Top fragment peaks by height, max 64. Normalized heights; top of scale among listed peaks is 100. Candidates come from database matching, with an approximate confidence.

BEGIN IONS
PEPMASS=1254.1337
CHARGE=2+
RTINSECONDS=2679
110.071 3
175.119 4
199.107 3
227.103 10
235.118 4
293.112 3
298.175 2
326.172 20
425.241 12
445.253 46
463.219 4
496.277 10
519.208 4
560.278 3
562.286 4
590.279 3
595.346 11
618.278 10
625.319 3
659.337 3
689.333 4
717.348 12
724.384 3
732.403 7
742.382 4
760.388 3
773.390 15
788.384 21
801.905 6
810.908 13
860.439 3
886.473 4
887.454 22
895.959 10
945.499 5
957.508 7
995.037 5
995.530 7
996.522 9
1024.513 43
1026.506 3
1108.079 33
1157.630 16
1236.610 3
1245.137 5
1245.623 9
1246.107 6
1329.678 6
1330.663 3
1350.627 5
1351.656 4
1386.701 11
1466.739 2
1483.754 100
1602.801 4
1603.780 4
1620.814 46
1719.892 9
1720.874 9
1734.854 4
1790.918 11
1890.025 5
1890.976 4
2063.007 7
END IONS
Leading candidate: YEPEVVAVHPGGDTVAIGGVDGNVR (99%)
Mods: none | Formula: C109H171N31O37 | Monoisotopic mass: 2506.2452 Da | Mass error: +3.0 ppm | Matched intensity: 90% | Source protein: WD repeat-containing protein 1 (WDR1, O75083) | Organism: Homo sapiens | Order not fixed by the main ion series: Y1-E2, P3-E4, G12-D13, T14-V15, G18-V20, G22-V24
Peak identities: 1483.754: y16; 1620.814: y17; 445.253: y4; 1024.513: b9; 1108.079: y23(2+); 887.454: b8; 788.384: b7; 326.172: internal PEV; 1157.630: y12; 773.390: y8; 810.908: y17(2+); 425.241: internal PEVV; 717.348: b6; 1790.918: y19; 595.346: internal PEVVAV; 1386.701: y15; 618.278: b5; 496.277: internal PEVVA; 227.103: internal EP; 895.959: y19(2+); 1719.892: y18; 1245.623: p-NH3(2+); 996.522: a9; 2063.007: b21; 957.508: y10; 995.530: y21(2+) isotope; 801.905: y17-H2O(2+); 1329.678: y14; 1350.627: b13; 945.499: y20(2+); 1245.137: p-H2O(2+); 995.037: y21(2+); 886.473: y9; 1734.854: b17; 175.119: y1; 742.382: y16(2+); 1603.780: b16-H2O; 1602.801: y17-H2O; 519.208: b4; 235.118: internal HP; 860.439: y18(2+); 110.071: imm(H); 560.278: y5; 590.279: a5; 199.107: internal EP-CO; 760.388: a7; 293.112: b2; 1466.739: y16-NH3

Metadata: Organism(s): Homo sapiens. The fragmentation method was HCD.